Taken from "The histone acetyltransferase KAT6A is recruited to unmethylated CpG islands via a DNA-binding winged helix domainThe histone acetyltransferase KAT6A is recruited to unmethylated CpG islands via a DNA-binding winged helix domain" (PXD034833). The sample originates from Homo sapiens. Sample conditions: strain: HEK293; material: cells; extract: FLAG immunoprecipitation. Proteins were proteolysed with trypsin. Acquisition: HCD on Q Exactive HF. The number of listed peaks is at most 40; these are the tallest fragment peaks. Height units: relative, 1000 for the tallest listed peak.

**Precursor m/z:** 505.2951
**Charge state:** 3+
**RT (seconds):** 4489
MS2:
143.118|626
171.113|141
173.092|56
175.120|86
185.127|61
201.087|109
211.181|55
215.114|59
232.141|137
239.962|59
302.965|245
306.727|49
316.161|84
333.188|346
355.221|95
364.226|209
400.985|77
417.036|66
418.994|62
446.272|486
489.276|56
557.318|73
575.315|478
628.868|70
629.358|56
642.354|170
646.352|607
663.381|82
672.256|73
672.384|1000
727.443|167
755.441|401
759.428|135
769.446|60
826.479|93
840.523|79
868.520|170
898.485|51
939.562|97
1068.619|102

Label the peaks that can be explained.
175.120 = y(1) | 232.141 = y(2) | 333.188 = y(3) | 446.272 = y(4) | 575.315 = y(5) | 646.352 = y(6) | 759.428 = y(7) | 628.868 = y(11)++ | 672.384 = y(12)++ | 171.113 = b(2) | 642.354 = b(6) | 755.441 = b(7) | 868.520 = b(8) | 939.562 = b(9) | 215.114 = y(2)-NH3 | 316.161 = y(3)-NH3 | 663.381 = y(12)-H2O++ | 143.118 = a(2) | 727.443 = a(7) | 173.092 = internal AE-CO | 185.127 = internal LA | 201.087 = internal AE

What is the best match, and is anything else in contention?
1. GLSVREILAELTGR	99%

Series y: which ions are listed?
y1, y2, y3, y4, y5, y6, y7, y11 and y12.